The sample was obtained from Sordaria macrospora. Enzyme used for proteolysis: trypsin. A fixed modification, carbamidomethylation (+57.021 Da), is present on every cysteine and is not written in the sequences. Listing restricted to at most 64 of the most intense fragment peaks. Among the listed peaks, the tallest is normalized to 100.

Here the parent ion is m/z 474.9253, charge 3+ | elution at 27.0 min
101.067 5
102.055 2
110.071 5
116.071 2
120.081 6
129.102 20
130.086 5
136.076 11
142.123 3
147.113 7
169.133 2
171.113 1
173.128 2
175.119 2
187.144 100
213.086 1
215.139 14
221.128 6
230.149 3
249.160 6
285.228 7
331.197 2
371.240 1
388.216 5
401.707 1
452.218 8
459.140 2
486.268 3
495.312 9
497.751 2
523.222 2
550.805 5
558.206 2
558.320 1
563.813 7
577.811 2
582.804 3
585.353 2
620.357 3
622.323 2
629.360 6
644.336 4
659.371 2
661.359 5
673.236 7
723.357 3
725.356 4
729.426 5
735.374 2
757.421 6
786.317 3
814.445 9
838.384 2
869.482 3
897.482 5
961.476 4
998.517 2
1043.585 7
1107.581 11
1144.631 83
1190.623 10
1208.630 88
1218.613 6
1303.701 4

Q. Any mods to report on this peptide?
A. Yes, it carries oxidation on M11.

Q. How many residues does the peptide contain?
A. Peptide length = 13 residues.

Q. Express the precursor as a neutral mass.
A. 1421.754 Da, where the mass equals 3 times (m/z − 1.00728).

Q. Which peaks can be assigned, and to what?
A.
116.071  y2-NH3 2+
129.102  y1-H2O
130.086  y1-NH3
147.113  y1
171.113  GI internal
187.144  a2
215.139  b2
230.149  y2-H2O
331.197  y3-CH4SO
371.240  TIR internal
388.216  y4-CH4SO
452.218  y4
486.268  TIRD internal
497.751  y9 2+
558.320  y6-CH4SO
622.323  y6
629.360  y12-CH4SO 2+
659.371  y7-CH4SO
661.359  y12 2+
1043.585  y10-CH4SO
1107.581  y10
1144.631  y11-CH4SO
1190.623  y11-H2O
1208.630  y11
1303.701  y12-H2O

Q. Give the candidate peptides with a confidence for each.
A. TLTIRDTGIGM(ox)TK
Match confidence: very strong

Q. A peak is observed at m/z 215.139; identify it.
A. It is b2 at m/z 215.139: the first 2 residues (TL), charge 1+.

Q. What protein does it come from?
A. Histidine kinase/HSP90-like ATPase domain-containing protein (SMACR_04445, A0A8S8ZWW4), residues 75 to 87.

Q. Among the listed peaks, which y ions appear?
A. y1, y4, y6, y9, y10, y11 and y12.